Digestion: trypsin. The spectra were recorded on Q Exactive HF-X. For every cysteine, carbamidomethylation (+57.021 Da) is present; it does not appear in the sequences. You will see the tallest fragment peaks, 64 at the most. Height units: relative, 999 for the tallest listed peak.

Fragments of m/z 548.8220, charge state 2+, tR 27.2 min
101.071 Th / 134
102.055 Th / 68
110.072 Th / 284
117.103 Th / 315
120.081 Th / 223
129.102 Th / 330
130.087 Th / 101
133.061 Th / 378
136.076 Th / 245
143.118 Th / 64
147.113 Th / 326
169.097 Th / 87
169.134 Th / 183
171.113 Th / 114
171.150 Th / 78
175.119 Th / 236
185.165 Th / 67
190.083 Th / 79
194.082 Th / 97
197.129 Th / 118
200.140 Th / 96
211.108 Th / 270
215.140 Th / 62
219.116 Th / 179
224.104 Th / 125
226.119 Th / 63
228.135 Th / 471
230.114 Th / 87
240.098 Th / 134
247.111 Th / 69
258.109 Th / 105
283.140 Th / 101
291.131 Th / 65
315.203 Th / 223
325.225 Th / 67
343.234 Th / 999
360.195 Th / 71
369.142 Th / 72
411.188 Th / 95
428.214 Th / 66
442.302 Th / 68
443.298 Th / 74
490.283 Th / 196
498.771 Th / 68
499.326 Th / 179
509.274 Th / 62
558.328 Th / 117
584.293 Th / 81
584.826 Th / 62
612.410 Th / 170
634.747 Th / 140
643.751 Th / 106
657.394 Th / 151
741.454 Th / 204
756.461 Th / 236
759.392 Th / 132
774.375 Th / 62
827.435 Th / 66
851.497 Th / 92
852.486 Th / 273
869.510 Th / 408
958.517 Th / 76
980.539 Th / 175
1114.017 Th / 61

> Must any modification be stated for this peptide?
No, nothing to report.

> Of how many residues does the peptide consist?
Its length is 10 residues.

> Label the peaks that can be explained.
147.113 → y1
343.234 → y3
442.302 → y4
499.326 → y5
612.410 → y6
741.454 → y7
869.510 → y8
228.135 → b2
129.102 → y1-H2O
130.087 → y1-NH3
325.225 → y3-H2O
851.497 → y8-H2O
852.486 → y8-NH3
980.539 → y9-NH3
490.283 → y9-H2O 2+
211.108 → b2-NH3
200.140 → a2
428.214 → int QELG
101.071 → Q immonium
102.055 → E immonium

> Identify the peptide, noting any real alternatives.
VQQELGVPVK (confidence 99%)
Probable co-eluting peptide: M(+15.99)VLTTETVVVDKPAK, charge 3, m/z 549.64; its peaks: b2 247.111, y3 315.203, b3 360.195, y4 443.298, y5 558.328, y6 657.394, y7 756.461